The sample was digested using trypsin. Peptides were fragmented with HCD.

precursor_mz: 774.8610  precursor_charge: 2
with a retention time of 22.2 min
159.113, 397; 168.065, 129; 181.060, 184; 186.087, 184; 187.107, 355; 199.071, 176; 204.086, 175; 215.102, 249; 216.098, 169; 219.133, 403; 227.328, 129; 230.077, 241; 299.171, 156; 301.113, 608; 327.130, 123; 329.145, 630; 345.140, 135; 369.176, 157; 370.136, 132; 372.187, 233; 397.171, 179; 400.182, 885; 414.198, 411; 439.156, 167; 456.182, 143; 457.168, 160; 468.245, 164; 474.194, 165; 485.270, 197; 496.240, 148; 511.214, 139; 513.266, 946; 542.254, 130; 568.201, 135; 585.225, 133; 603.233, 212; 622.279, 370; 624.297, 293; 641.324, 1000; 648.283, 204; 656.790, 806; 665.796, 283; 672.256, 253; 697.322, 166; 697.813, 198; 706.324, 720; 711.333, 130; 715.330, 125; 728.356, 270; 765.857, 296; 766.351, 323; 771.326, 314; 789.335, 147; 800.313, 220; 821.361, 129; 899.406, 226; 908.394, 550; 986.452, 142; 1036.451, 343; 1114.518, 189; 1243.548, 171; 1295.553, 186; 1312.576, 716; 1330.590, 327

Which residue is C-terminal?
Threonine, written T.

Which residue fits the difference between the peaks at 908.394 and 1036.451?
The separation is 128.057, consistent with glutamine (Q) at residue mass 128.059.

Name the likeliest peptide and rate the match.
#1 VDNALQSGNSQESVT (99%)

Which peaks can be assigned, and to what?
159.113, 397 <?>; 168.065, 129 <?>; 181.060, 184 <?>; 186.087, 184 <internal NA>; 187.107, 355 <a2>; 199.071, 176 <?>; 204.086, 175 <?>; 215.102, 249 <b2>; 216.098, 169 <internal QS>; 219.133, 403 <y2>; 227.328, 129 <?>; 230.077, 241 <internal DN>; 299.171, 156 <internal NAL>; 301.113, 608 <internal DNA>; 327.130, 123 <internal SQE-H2O>; 329.145, 630 <b3>; 345.140, 135 <internal SQE>; 369.176, 157 <?>; 370.136, 132 <?>; 372.187, 233 <a4>; 397.171, 179 <?>; 400.182, 885 <b4>; 414.198, 411 <internal DNAL>; 439.156, 167 <?>; 456.182, 143 <?>; 457.168, 160 <?>; 468.245, 164 <?>; 474.194, 165 <?>; 485.270, 197 <a5>; 496.240, 148 <b5-NH3>; 511.214, 139 <?>; 513.266, 946 <b5>; 542.254, 130 <?>; 568.201, 135 <?>; 585.225, 133 <?>; 603.233, 212 <?>; 622.279, 370 <?>; 624.297, 293 <b6-NH3>; 641.324, 1000 <b6>; 648.283, 204 <?>; 656.790, 806 <?>; 665.796, 283 <?>; 672.256, 253 <?>; 697.322, 166 <?>; 697.813, 198 <?>; 706.324, 720 <?>; 711.333, 130 <b7-NH3>; 715.330, 125 <?>; 728.356, 270 <b7>; 765.857, 296 <precursor-H2O^2>; 766.351, 323 <precursor-NH3^2>; 771.326, 314 <?>; 789.335, 147 <?>; 800.313, 220 <?>; 821.361, 129 <y8>; 899.406, 226 <?>; 908.394, 550 <y9>; 986.452, 142 <b10>; 1036.451, 343 <y10>; 1114.518, 189 <b11>; 1243.548, 171 <b12>; 1295.553, 186 <?>; 1312.576, 716 <b13-H2O>; 1330.590, 327 <b13>

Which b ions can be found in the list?
b2, b3, b4, b5, b6, b7, b10, b11, b12 and b13.

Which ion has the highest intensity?
The peak at m/z 641.324 is assigned to b6, which represents the first 6 residues (VDNALQ), charge 1+.